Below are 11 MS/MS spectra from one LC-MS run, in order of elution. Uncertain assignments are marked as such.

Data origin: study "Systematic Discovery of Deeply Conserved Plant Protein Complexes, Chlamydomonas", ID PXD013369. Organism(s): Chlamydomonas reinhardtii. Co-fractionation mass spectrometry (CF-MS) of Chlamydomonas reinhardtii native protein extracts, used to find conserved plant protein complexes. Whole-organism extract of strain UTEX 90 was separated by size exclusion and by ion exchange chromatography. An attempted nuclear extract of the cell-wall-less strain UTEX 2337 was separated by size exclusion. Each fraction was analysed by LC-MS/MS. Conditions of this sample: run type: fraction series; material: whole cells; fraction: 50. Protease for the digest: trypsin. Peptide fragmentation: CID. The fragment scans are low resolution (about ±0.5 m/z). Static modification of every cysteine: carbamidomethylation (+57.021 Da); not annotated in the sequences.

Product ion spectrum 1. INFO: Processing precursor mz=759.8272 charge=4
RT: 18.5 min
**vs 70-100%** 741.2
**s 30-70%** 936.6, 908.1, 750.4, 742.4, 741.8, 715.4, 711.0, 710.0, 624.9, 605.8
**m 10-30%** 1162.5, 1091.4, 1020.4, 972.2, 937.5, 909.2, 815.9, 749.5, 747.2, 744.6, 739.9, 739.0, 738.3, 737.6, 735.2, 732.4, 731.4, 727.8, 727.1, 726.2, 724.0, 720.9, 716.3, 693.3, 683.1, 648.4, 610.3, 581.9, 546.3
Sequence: GDGDGGFDGGAGGAAGPSGVEASGASGSGGHGAHHR as its M+3 isotope
Chance of being right: 0.90
Formula: C120H177N45O49; Intensity explained: 28%; Order not shown by the fragments: G1-D8, G9-A11, G12-A14, G16-S18, G19-V20, E21-S26, G27-R36
Ion assignments: 972.2 y10, 737.6 y16 2+, 815.9 y18 2+, 936.6 y21 2+, 648.4 y22 3+, 710.0 y25 3+, 720.9 b8, 605.8 b7 or y20 3+, 908.1 y20 2+ or b34 3+

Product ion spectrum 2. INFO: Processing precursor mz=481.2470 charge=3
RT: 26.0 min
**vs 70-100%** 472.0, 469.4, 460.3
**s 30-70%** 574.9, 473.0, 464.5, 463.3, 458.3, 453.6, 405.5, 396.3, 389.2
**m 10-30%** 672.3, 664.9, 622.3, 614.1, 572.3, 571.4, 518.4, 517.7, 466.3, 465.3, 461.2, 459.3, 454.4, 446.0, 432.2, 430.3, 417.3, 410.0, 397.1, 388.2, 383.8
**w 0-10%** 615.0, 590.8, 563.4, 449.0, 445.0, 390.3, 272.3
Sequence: EYNAGPHTISVPR as its M+1 isotope
Chance of being right: 0.99
Formula: C63H97N19O20; Intensity explained: 39%; Order not shown by the fragments: E1-Y2, N3-G5, S10-V11, P12-R13
Ion assignments: 272.3 y2, 458.3 y4, 571.4 y5, 672.3 y6, 405.5 y7 2+, 453.6 y8 2+, 574.9 y11 2+, 389.2 b3-H2O, 460.3 b4-H2O, 390.3 b3-H2O iso1, 459.3 y4 iso1, 461.2 b4-H2O iso1, 572.3 y5 iso1

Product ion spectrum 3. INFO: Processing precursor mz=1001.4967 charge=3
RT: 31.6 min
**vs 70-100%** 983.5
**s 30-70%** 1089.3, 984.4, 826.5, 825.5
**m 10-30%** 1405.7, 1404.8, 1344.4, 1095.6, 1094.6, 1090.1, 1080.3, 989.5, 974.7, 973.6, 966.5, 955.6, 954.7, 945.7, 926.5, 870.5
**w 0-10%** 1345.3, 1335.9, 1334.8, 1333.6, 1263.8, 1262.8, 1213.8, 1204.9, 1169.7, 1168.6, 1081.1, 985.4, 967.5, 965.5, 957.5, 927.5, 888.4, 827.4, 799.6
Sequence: DYVVVSSESKPAAAGPSSTGGAGTPPASGTPAK as its M+1 isotope
Chance of being right: 0.90
Formula: C128H205N35O48; Intensity explained: 68%; Order not shown by the fragments: D1-V5, S6-S9, P11-A12, G15-T19, G20-A22, P25-T30, P31-K33
Ion assignments: 825.5 y9, 926.5 y10, 983.5 y11, 1168.6 y14, 799.6 y19 2+, 870.5 y21 2+, 954.7 y23 2+, 1213.8 y28 2+, 966.5 b9, 1094.6 b10, 1262.8 b12, 1333.6 b13, 1404.8 b14, 1089.3 b24 2+, 1344.4 b30 2+, 965.5 b21-H2O 2+ or y11-H2O, 826.5 y9 iso1, 967.5 b9 iso1, 984.4 y11 iso1, 1095.6 b10 iso1, 1405.7 b14 iso1

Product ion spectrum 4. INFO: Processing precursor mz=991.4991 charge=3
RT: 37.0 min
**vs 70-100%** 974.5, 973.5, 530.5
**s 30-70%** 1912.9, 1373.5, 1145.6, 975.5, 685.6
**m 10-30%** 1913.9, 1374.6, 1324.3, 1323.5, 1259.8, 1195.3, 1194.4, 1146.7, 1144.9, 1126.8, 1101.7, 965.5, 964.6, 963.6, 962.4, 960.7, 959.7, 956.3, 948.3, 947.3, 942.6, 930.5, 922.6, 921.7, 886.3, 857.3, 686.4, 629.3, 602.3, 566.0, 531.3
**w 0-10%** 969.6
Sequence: ILVEEVSDDEEGGTQPAAAPPPRPEPAAK as its M+2 isotope
Chance of being right: 0.70
Could also be: ILVEEVSDDEEGGTQ[Deamidated]PAAAPPPRPEPAAK as its M+1 isotope 0.15
Ion assignments for the leading candidate: 962.4 y9, 530.5 y10 2+, 685.6 y14 2+, 857.3 y18 2+, 921.7 y19 2+, 1144.9 y23 2+, 1194.4 y24 2+, 1323.5 y26 2+, 956.3 b19 2+, 947.3 y28-H2O 3+ or b19-H2O 2+

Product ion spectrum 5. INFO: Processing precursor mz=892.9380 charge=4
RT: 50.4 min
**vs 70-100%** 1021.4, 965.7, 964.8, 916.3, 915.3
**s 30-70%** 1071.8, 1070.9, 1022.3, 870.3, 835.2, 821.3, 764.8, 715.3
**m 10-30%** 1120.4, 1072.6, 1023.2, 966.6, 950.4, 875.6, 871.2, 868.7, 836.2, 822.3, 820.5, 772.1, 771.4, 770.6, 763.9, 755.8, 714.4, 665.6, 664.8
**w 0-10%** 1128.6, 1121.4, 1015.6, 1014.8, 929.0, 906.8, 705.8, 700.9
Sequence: KAVQESENEIAEVVIVCEPEQASLM[Oxidation]MGGLHPR as its M+2 isotope
Chance of being right: 0.30
Could also be: KAVQESENEIAEVVIVCEPEQASLMM[Oxidation]GGLHPR as its M+2 isotope 0.30; KAVQESENEIAEVVIVCEPEQ[Deamidated]ASLM[Oxidation]MGGLHPR as its M+1 isotope 0.25
Ion assignments for the leading candidate: 770.6 y14 2+, 915.3 y16 2+, 964.8 y17 2+, 1021.4 y18 2+, 1070.9 y19 2+, 1120.4 y20 2+, 1015.6 b9, 1128.6 b10, 664.8 b12 2+, 763.9 b14 2+, 820.5 b15 2+, 870.3 b16 2+, 950.4 b17 2+, 1014.8 b18 2+, 714.4 b13 2+ or y19 3+

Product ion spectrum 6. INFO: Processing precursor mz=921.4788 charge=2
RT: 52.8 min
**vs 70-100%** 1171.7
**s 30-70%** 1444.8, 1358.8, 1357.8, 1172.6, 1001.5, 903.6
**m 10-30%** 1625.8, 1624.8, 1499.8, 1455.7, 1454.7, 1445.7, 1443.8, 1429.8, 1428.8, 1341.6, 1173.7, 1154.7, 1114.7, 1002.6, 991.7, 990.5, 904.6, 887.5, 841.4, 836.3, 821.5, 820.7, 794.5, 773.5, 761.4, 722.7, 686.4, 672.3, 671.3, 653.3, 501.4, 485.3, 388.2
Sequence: N[Deamidated]GAVAAWGLNNSGQLGIAK
Chance of being right: 0.95
Formula: C80H128N24O26; Intensity explained: 71%; Order not shown by the fragments: N1-V4, G13-Q14, G16-I17, A18-K19
Ion assignments: 388.2 y4, 501.4 y5, 686.4 y7, 773.5 y8, 887.5 y9, 1001.5 y10, 1114.7 y11, 1171.7 y12, 1357.8 y13, 1428.8 y14, 1499.8 y15, 485.3 b6, 671.3 b7, 841.4 b9, 1341.6 b14, 1454.7 b15, 1624.8 b17, 1154.7 y12-NH3, 653.3 b7-H2O, 672.3 b7 iso1, 1002.6 y10 iso1, 1172.6 y12 iso1, 1358.8 y13 iso1, 1429.8 y14 iso1, 1455.7 b15 iso1, 1625.8 b17 iso1

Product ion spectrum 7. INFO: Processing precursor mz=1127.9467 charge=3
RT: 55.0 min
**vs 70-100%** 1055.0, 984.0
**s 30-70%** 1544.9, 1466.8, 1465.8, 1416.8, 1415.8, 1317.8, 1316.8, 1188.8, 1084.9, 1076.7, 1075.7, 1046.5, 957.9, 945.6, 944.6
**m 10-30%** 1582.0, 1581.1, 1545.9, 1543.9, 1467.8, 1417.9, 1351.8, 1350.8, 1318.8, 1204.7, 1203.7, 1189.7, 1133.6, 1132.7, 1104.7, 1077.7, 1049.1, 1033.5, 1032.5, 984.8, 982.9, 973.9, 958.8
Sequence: AFPDAYVRLVAFDNQKQVQIMGFLVQRPK as its M+3 isotope
Chance of being right: 0.85
Formula: C156H244N42O40S; Intensity explained: 53%; Order not shown by the fragments: A1-F2, P3-V10, N14-K16, G22-K29
Ion assignments: 944.6 y8, 1075.7 y9, 1188.8 y10, 1316.8 y11, 1415.8 y12, 1543.9 y13, 957.9 y16 2+, 1581.1 y27 2+, 1132.7 b10, 1203.7 b11, 1350.8 b12, 1465.8 b13, 982.9 b17 2+, 1032.5 b18 2+, 1104.7 a10, 945.6 y8 iso1, 1076.7 y9 iso1, 1189.7 y10 iso1, 1204.7 b11 iso1, 1351.8 b12 iso1, 1466.8 b13 iso1, 1544.9 y13 iso1

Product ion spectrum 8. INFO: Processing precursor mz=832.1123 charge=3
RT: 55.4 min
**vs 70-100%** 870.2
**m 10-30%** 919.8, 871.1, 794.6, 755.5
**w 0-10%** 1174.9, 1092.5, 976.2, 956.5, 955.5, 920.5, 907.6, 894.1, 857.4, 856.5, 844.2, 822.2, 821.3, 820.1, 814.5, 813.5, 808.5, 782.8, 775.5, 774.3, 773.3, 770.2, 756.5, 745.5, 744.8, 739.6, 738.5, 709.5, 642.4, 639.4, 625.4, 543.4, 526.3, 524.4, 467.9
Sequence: LPANFLVPPPLIEHVSGEYLCK as its M+1 isotope
Chance of being right: 0.85
Formula: C117H181N27O31S; Intensity explained: 61%; Order not shown by the fragments: P2-F5, P8-E13, S16-K22
Ion assignments: 856.5 y7, 955.5 y8, 1092.5 y9, 870.2 y15 2+, 919.8 y16 2+, 976.2 y17 2+, 794.6 y21 3+, 543.4 b5, 755.5 b7, 770.2 b14 2+, 526.3 b5-NH3, 639.4 b6-NH3, 756.5 b7 iso1, 857.4 y7 iso1, 956.5 y8 iso1

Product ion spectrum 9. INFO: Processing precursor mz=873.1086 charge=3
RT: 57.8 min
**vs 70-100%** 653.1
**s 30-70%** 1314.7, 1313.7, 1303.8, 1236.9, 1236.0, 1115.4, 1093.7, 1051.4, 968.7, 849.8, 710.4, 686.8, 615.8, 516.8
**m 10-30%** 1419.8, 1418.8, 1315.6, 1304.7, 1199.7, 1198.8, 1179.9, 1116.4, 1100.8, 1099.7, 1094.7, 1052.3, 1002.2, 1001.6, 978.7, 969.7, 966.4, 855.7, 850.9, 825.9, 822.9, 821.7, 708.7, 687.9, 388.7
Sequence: KMGYEVLFMVDPIDEYAVQQLK as its M+1 isotope
Chance of being right: 0.98
Formula: C120H186N26O35S2; Intensity explained: 69%; Order not shown by the fragments: K1-V6, P12-I13, Q20-L21
Ion assignments: 615.8 y5, 686.8 y6, 849.8 y7, 978.7 y8, 1093.7 y9, 1303.8 y11, 1418.8 y12, 708.7 b6, 821.7 b7, 968.7 b8, 1099.7 b9, 1198.8 b10, 1313.7 b11, 966.4 b16 2+, 1001.6 b17 2+, 1051.4 b18 2+, 1115.4 b19 2+, 1236.0 b21 2+, 687.9 y6 iso1, 822.9 b7 iso1, 850.9 y7 iso1, 969.7 b8 iso1, 1094.7 y9 iso1, 1100.8 b9 iso1, 1199.7 b10 iso1, 1304.7 y11 iso1, 1314.7 b11 iso1, 1419.8 y12 iso1

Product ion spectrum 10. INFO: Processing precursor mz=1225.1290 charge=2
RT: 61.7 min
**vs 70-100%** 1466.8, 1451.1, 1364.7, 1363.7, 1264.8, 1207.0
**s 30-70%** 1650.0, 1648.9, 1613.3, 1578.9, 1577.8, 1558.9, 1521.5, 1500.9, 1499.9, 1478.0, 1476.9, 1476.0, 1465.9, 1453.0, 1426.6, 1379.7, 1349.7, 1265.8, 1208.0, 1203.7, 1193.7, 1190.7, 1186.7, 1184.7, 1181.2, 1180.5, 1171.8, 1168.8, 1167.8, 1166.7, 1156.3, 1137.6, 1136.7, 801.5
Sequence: NPDCSLLATLVQSTFTQGVQLR as its M+1 isotope
Chance of being right: 0.90
Formula: C105H174N30O35S; Intensity explained: 42%; Order not shown by the fragments: P2-L7, S13-F15, T16-R22
Ion assignments: 801.5 y7, 1136.7 y10, 1264.8 y11, 1363.7 y12, 1476.9 y13, 1577.8 y14, 1648.9 y15, 1167.8 y21 2+, 1184.7 b11, 1137.6 y10 iso1, 1265.8 y11 iso1, 1364.7 y12 iso1, 1478.0 y13 iso1, 1578.9 y14 iso1, 1650.0 y15 iso1

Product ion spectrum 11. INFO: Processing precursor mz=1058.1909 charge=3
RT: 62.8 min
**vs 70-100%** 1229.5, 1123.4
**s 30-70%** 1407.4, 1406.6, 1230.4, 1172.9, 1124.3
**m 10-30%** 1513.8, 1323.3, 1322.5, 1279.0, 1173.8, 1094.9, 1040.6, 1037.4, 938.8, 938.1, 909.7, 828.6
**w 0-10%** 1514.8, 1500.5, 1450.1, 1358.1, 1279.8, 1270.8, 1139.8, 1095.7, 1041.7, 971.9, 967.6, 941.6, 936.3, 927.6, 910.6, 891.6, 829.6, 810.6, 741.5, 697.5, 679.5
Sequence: ATTSPASVLVGDMADEIGADMVVLSSEAVHAK as its M+1 isotope
Chance of being right: 0.99
Formula: C134H223N35O49S2; Intensity explained: 70%; Order not shown by the fragments: A1-T2, L9-V10, D15-I17, G18-D20, L24-S25, S26-K32
Ion assignments: 741.5 y7, 941.6 y9, 1040.6 y10, 1139.8 y11, 1270.8 y12, 1513.8 y15, 936.3 y18 2+, 971.9 y19 2+, 1037.4 y20 2+, 1094.9 y21 2+, 1123.4 y22 2+, 1229.5 y24 2+, 1279.0 y25 2+, 1322.5 y26 2+, 1358.1 y27 2+, 1406.6 y28 2+, 938.1 y28 3+, 1450.1 y29 2+, 1500.5 y30 2+, 927.6 b10, 697.5 b8-H2O, 909.7 b10-H2O, 828.6 b9 or y8, 1172.9 y23 2+ or b24 2+, 910.6 b10-H2O iso1, 1041.7 y10 iso1, 1514.8 y15 iso1